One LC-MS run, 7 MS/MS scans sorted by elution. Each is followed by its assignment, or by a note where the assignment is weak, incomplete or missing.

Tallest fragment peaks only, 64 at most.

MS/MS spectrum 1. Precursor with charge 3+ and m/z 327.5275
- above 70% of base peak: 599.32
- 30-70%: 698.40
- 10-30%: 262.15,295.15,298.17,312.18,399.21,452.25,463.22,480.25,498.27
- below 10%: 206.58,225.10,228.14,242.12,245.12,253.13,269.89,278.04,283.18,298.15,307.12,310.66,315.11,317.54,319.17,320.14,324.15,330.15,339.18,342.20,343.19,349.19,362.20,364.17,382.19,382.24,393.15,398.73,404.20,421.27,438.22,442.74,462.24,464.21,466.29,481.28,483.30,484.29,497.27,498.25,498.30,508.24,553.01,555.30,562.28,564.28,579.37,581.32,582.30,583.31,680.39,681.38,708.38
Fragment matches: 262.15 (y2 +SR); 399.21 (y3 +H); 498.27 (y4 +V); 599.32 (y5 +T); 698.40 (y6 +V); 283.18 (b2 +[Carbamidomethyl]-KP); 382.24 (b3 +V); 483.30 (b4 +T); 245.12 (y2-NH3); 382.19 (y3-NH3); 581.32 (y5-H2O); 582.30 (y5-NH3); 680.39 (y6-H2O); 681.38 (y6-NH3); 225.10 (int. HS)
Candidate: [Carbamidomethyl]-KPVTVHSR
Reliability: 60%

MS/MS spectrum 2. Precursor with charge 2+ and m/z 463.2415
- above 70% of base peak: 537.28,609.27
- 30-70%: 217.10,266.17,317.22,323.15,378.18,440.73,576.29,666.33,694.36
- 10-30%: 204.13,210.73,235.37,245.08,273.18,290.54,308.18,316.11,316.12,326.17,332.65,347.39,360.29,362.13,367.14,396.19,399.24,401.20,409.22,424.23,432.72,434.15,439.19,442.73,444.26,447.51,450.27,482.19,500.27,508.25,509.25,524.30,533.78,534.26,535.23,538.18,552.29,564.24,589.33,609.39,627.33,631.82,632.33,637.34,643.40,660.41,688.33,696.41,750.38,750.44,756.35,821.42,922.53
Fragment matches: none made
Candidate: not identified

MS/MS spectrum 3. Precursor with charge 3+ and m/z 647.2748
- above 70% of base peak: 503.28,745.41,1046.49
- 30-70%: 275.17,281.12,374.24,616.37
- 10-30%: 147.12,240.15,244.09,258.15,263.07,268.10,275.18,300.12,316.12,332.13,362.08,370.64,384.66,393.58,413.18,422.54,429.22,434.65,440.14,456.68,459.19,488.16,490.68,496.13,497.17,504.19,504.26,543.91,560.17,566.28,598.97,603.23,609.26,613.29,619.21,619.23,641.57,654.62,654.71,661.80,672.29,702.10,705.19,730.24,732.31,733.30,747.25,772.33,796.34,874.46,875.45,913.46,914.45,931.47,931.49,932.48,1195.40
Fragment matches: 275.17 (y2 +QK); 374.24 (y3 +V); 503.28 (y4 +E); 616.37 (y5 +I); 745.41 (y6 +E); 874.46 (y7 +E); 931.47 (y8 +G); 1046.49 (y9 +D); 244.09 (b2 +[Carbamidomethyl]-DA); 459.19 (b4 +SQ); 619.21 (b5 +C[Carbamidomethyl]); 1195.40 (b10); 258.15 (y2-NH3); 429.22 (y7-NH3++); 913.46 (y8-H2O); 914.45 (y8-NH3); 732.31 (y12-H2O++); 796.34 (y13-H2O++); 730.24 (b6-NH3); 263.07 (int. M[Oxidation]D); 504.19 (int. SQC[Carbamidomethyl]Q); 875.45 (y7 isotope)
Candidate: [Carbamidomethyl]-DASQC[Carbamidomethyl]QM[Oxidation]DGEEIEVQK
Reliability: 70%

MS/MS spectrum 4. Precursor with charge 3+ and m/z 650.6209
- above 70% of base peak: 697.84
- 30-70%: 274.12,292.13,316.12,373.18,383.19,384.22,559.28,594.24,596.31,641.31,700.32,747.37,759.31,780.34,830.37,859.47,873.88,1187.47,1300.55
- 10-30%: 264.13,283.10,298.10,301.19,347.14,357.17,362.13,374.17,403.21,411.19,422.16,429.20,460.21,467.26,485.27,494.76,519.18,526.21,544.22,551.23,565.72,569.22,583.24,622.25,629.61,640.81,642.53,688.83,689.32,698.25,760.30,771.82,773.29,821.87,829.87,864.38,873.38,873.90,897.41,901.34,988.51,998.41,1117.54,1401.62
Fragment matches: 622.25 (y5); 759.31 (y6 +H); 565.72 (y9++ +DQQ); 1187.47 (y10 +G); 594.24 (y10++); 1300.55 (y11 +L); 700.32 (y12++ +V); 780.34 (y13++ +C[Carbamidomethyl]); 829.87 (y14++ +V); 873.38 (y15++ +S); 292.13 (b2 +[Carbamidomethyl]-FS); 551.23 (b4 +VC[Carbamidomethyl]); 998.41 (y8-NH3); 771.82 (y13-NH3++); 864.38 (y15-H2O++); 274.12 (b2-H2O); 373.18 (b3-H2O); 264.13 (a2); 316.12 (int. DEA); 347.14 (int. SVC[Carbamidomethyl]); 873.88 (y15++ isotope)
Candidate: [Carbamidomethyl]-FSVC[Carbamidomethyl]VLGDQQHC[Carbamidomethyl]DEAK
Reliability: 85%
Modifications: carbamidomethylation on the N-terminus, carbamidomethylation on C4 and carbamidomethylation on C12
Formula: C80H124N24O29S2
Precursor error: +0.1 ppm
Taxon: Homo sapiens

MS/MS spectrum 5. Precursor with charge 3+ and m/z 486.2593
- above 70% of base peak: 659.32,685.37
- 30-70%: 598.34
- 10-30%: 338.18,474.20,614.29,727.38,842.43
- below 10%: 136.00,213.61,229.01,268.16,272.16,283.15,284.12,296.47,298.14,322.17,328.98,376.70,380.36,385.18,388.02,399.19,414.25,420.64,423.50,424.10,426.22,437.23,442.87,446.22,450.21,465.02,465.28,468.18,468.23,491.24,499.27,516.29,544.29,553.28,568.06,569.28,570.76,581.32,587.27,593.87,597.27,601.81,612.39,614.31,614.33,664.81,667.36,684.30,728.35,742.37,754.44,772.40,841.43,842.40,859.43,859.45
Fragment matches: none made
Candidate: none found

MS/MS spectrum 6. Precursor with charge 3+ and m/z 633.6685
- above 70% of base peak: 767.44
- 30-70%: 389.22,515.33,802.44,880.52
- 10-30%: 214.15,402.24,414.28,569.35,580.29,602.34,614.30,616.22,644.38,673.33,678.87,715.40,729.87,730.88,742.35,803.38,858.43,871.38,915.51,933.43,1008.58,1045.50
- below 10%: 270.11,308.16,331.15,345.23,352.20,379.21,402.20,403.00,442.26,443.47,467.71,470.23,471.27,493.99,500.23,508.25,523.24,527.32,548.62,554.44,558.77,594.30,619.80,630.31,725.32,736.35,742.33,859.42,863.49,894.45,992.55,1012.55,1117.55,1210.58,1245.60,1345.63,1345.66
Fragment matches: 345.23 (y3 +GLR); 402.24 (y4 +G); 515.33 (y5 +L); 644.38 (y6 +E); 715.40 (y7 +A); 802.44 (y8 +S); 915.51 (y9 +L); 500.23 (b4); 742.33 (b6 +QN); 871.38 (b7 +E); 725.32 (b6-NH3); 214.15 (a2)
Candidate: [Carbamidomethyl]-ALEEQNELLSAELGGLR
Reliability: 65%

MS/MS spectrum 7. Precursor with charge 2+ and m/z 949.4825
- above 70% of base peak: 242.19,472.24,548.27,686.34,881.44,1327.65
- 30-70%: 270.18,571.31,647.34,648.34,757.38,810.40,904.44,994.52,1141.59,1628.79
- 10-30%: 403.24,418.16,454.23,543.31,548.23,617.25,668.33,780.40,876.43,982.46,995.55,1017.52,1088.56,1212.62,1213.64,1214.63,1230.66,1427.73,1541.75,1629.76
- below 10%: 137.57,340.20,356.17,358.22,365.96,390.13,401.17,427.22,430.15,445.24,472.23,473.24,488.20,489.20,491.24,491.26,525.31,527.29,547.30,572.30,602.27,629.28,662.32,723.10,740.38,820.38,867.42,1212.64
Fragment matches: 491.24 (y4); 548.27 (y5 +G); 647.34 (y6 +V); 810.40 (y7 +Y); 881.44 (y8 +A); 994.52 (y9 +I); 1141.59 (y10 +F); 1212.62 (y11 +A); 1327.65 (y12 +D); 1541.75 (y14 +DV); 1628.79 (y15 +S); 270.18 (b2 +[Carbamidomethyl]-VL); 472.24 (b4 +SD); 571.31 (b5 +V); 686.34 (b6 +D); 757.38 (b7 +A); 904.44 (b8 +F); 1017.52 (b9 +I); 1088.56 (b10 +A); 473.24 (y4-H2O); 454.23 (b4-H2O); 668.33 (b6-H2O); 242.19 (a2); 543.31 (a5); 401.17 (int. DVDA)
Candidate: [Carbamidomethyl]-VLSDVDAFIAYVGTDQK
Reliability: 70%

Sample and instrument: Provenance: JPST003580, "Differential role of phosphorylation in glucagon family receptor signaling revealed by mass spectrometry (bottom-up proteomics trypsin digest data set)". Sample from Homo sapiens. Recorded for this sample: strain: FreeStyle 293-F; material: cells; treatment: vehicle (DMSO); time: 10 min. Cleaved with trypsin.